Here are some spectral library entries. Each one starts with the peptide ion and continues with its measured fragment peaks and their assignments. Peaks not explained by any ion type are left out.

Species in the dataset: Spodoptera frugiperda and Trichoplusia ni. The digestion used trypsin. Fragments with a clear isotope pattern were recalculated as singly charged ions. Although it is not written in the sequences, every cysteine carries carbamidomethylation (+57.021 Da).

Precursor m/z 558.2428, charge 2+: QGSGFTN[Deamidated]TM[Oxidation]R
```text
120.0807, 25 (imm(F))
168.0777, 7 (b2-H2O)
169.0604, 5 (b2-NH3)
175.1189, 8 (y1)
186.0869, 9 (b2)
256.0940, 8 (b3-NH3)
273.1228, 6 (b3)
313.1142, 34 (b4-NH3)
359.2058, 23 (y3-CH4SO)
423.2052, 26 (y3)
474.2311, 26 (y4-CH4SO)
538.2269, 53 (y4)
575.2778, 54 (y5-CH4SO)
621.2642, 6 (y5-H2O)
639.2788, 100 (y5)
722.3504, 9 (y6-CH4SO)
779.3652, 20 (y7-CH4SO)
786.3550, 18 (y6)
843.3580, 9 (y7)
866.4012, 31 (y8-CH4SO)
930.4034, 10 (y8)
987.4124, 10 (y9)
```
Posterior probability: 0.99

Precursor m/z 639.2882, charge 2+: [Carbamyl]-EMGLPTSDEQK
```text
129.1018, 2 (y1-H2O)
145.0617, 4 (a1)
147.1132, 3 (y1)
173.0558, 25 (b1)
304.0969, 22 (b2)
361.1174, 57 (b3)
402.6878, 4 (y7(2+))
530.2097, 4 (int(PTSDE))
658.2679, 3 (int(PTSDEQ))
786.3605, 8 (y7-H2O)
804.3738, 100 (y7)
974.4842, 11 (y9)
1105.5204, 4 (y10)
```
Posterior probability: 0.90

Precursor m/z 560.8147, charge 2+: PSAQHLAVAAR
```text
175.1181, 3 (y1)
185.0918, 2 (b2)
238.1200, 2 (b3-H2O)
369.2261, 3 (y7(2+))
384.1902, 3 (b4)
487.3026, 10 (y5)
503.7770, 3 (y10-NH3(2+))
512.2907, 9 (y10(2+))
521.2404, 3 (b5)
600.3881, 11 (y6)
737.4420, 19 (y7)
865.5042, 4 (y8)
1120.6268, 100 (parent)
```
Posterior probability: 0.99

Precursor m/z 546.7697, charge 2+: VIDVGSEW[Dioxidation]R
```text
175.1193, 6 (y1)
185.1650, 40 (a2)
189.0860, 2 (int(SE-CO))
201.1243, 1 (int(ID-CO))
213.1598, 10 (b2)
217.0826, 4 (int(SE))
229.1185, 3 (int(ID))
328.1871, 16 (b3)
376.1610, 3 (y2-NH3)
393.1894, 4 (y2)
609.2679, 5 (y4)
649.2643, 1 (y5-NH3)
666.2843, 43 (y5)
765.3534, 27 (y6)
880.3796, 100 (y7)
993.4675, 7 (y8)
```
Posterior probability: 0.90

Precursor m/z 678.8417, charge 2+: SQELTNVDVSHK
```text
216.0982, 100 (b2)
345.1434, 60 (b3)
371.2079, 30 (y3)
585.2959, 20 (y5)
798.4114, 30 (y7)
899.4614, 74 (y8)
1012.5378, 63 (y9)
1141.5822, 86 (y10)
```
Posterior probability: 0.99